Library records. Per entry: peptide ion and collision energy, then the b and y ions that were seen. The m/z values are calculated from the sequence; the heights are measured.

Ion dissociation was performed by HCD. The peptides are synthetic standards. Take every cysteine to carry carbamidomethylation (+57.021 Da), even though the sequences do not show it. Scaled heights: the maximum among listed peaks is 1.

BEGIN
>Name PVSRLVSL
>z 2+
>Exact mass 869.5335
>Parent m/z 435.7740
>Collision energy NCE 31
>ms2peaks
132.102 / 0.15 = y1
197.128 / 0.09 = b2
219.134 / 0.19 = y2
220.634 / 0.07 = b4^2
277.176 / 0.12 = b5^2
326.711 / 0.09 = b6^2
440.262 / 0.08 = b4
553.346 / 0.11 = b5
652.414 / 0.16 = b6
674.420 / 1.00 = y6
739.446 / 0.08 = b7
773.488 / 0.73 = y7
END

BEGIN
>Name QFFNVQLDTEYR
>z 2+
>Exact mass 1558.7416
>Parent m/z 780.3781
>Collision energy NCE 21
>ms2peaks
175.119 / 0.08 = y1
276.134 / 0.27 = b2
338.182 / 0.13 = y2
423.203 / 0.14 = b3
467.225 / 0.07 = y3
537.246 / 0.09 = b4
568.273 / 0.18 = y4
569.280 / 0.07 = y9^2
636.314 / 0.17 = b5
642.815 / 0.12 = y10^2
683.299 / 0.38 = y5
716.349 / 0.04 = y11^2
764.373 / 0.07 = b6
796.384 / 0.47 = y6
877.457 / 0.05 = b7
924.442 / 1.00 = y7
992.484 / 0.04 = b8
1023.511 / 0.23 = y8
1137.553 / 0.27 = y9
1222.574 / 0.02 = b10
1284.622 / 0.41 = y10
1385.637 / 0.02 = b11
1431.690 / 0.02 = y11
END

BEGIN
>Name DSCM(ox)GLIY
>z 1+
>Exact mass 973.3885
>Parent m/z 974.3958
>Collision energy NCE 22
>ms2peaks
363.097 / 0.02 = b3
510.132 / 0.07 = b4
567.154 / 0.15 = b5
612.306 / 0.04 = y5
680.238 / 0.97 = b6
772.337 / 0.06 = y6
793.322 / 1.00 = b7
END

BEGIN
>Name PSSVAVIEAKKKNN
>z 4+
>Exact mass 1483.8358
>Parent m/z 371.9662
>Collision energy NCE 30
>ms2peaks
133.061 / 0.25 = y1
185.092 / 0.21 = b2
272.124 / 0.26 = b3
351.716 / 0.22 = y6^2
371.193 / 0.54 = b4
375.199 / 0.16 = y3
416.238 / 0.44 = y7^2
442.230 / 0.56 = b5
472.780 / 1.00 = y8^2
503.294 / 0.18 = y4
522.314 / 0.37 = y9^2
702.426 / 0.37 = y6
831.468 / 0.22 = y7
944.552 / 0.10 = y8
END

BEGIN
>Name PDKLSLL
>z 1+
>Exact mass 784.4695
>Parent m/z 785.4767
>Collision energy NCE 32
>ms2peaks
213.087 / 0.17 = b2
245.186 / 0.03 = y2
341.182 / 0.87 = b3
454.266 / 1.00 = b4
541.298 / 0.52 = b5
573.397 / 0.10 = y5
654.382 / 0.68 = b6
688.424 / 0.05 = y6
END

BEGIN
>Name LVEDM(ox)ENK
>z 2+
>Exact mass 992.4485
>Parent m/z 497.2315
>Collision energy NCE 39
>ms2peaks
147.113 / 0.53 = y1
213.160 / 0.46 = b2
261.156 / 1.00 = y2
390.198 / 0.14 = y3
537.234 / 0.37 = y4
652.261 / 0.26 = y5
781.303 / 0.58 = y6
880.372 / 0.20 = y7
END

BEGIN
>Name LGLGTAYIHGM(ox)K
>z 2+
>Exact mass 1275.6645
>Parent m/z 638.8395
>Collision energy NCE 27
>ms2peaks
147.113 / 0.24 = y1
171.113 / 0.28 = b2
284.197 / 0.22 = b3
294.148 / 0.07 = y2
341.218 / 0.14 = b4
351.170 / 0.45 = y3
418.210 / 0.05 = y7^2
442.266 / 0.10 = b5
468.734 / 0.13 = y8^2
488.229 / 0.69 = y4
497.245 / 0.62 = y9^2
513.303 / 0.11 = b6
553.787 / 0.81 = y10^2
565.787 / 0.04 = b11^2
582.298 / 0.81 = y11^2
601.313 / 0.33 = y5
676.366 / 0.16 = b7
764.376 / 0.62 = y6
789.451 / 0.06 = b8
835.413 / 0.72 = y7
926.509 / 0.19 = b9
936.461 / 0.43 = y8
983.531 / 0.04 = b10
993.482 / 1.00 = y9
1106.566 / 0.07 = y10
1130.566 / 0.07 = b11
1163.588 / 0.15 = y11
END

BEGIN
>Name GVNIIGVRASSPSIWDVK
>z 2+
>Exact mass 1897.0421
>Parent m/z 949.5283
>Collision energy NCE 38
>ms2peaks
147.113 / 0.70 = y1
157.097 / 0.26 = b2
246.181 / 0.90 = y2
271.140 / 1.00 = b3
361.208 / 0.28 = y3
384.224 / 0.36 = b4
497.308 / 0.03 = b5
547.287 / 0.33 = y4
809.499 / 0.11 = b8
844.456 / 0.05 = y7
871.483 / 0.04 = y16^2
967.568 / 0.06 = b10
1054.600 / 0.29 = b11
1238.685 / 0.43 = b13
1351.769 / 0.36 = b14
1401.749 / 0.06 = y13
1514.833 / 0.05 = y14
1652.875 / 0.42 = b16
END

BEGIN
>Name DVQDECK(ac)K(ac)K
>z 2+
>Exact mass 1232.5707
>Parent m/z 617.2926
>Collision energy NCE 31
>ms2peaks
147.113 / 0.30 = y1
215.103 / 0.54 = b2
317.218 / 0.55 = y2
324.181 / 0.08 = y4^2
343.161 / 0.15 = b3
388.702 / 0.04 = y5^2
446.216 / 0.01 = y6^2
458.188 / 0.06 = b4
487.324 / 0.41 = y3
510.245 / 0.21 = y7^2
559.779 / 0.02 = y8^2
587.231 / 0.03 = b5
647.354 / 0.50 = y4
776.397 / 0.39 = y5
891.424 / 1.00 = y6
1019.483 / 0.40 = y7
END

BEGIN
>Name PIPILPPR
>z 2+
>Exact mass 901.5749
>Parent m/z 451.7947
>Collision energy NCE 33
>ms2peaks
175.119 / 0.22 = y1
211.144 / 0.18 = b2
308.197 / 0.04 = b3
346.726 / 0.27 = y6^2
369.224 / 0.16 = y3
421.281 / 0.04 = b4
482.309 / 0.19 = y4
595.393 / 0.11 = y5
692.445 / 1.00 = y6
END

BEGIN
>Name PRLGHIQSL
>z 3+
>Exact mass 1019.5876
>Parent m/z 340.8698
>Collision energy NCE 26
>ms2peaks
110.071 / 0.02 = immonium H
132.102 / 0.20 = y1
219.134 / 0.09 = y2
254.161 / 0.04 = b2
281.166 / 0.43 = b5^2
337.708 / 0.23 = b6^2
401.738 / 0.63 = b7^2
424.267 / 0.03 = b4
445.254 / 0.27 = b8^2
561.326 / 1.00 = b5
674.410 / 0.31 = b6
END

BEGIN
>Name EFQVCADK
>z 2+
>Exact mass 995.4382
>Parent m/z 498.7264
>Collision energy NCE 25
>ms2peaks
147.113 / 0.08 = y1
262.140 / 0.15 = y2
277.118 / 0.06 = b2
333.177 / 0.25 = y3
360.671 / 0.12 = y6^2
405.177 / 0.05 = b3
434.205 / 0.06 = y7^2
493.208 / 1.00 = y4
592.276 / 0.74 = y5
720.334 / 0.44 = y6
867.403 / 0.03 = y7
END

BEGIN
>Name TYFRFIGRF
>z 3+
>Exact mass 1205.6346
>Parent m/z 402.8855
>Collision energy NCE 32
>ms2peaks
166.086 / 0.28 = y1
379.209 / 0.13 = y3
398.235 / 0.91 = y6^2
471.769 / 1.00 = y7^2
492.293 / 0.16 = y4
553.301 / 0.51 = y8^2
639.361 / 0.27 = y5
END

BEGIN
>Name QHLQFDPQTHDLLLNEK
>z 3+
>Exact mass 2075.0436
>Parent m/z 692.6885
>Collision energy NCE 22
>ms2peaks
266.125 / 0.06 = b2
379.209 / 0.04 = b3
390.198 / 0.01 = y3
491.272 / 0.03 = y8^2
541.796 / 0.01 = y9^2
654.351 / 1.00 = y11^2
711.865 / 0.08 = y12^2
729.451 / 0.03 = y6
769.363 / 0.13 = b6
785.399 / 0.14 = y13^2
787.392 / 0.02 = b13^2
844.477 / 0.03 = y7
849.428 / 0.18 = y14^2
905.970 / 0.33 = y15^2
981.536 / 0.04 = y8
1082.584 / 0.03 = y9
END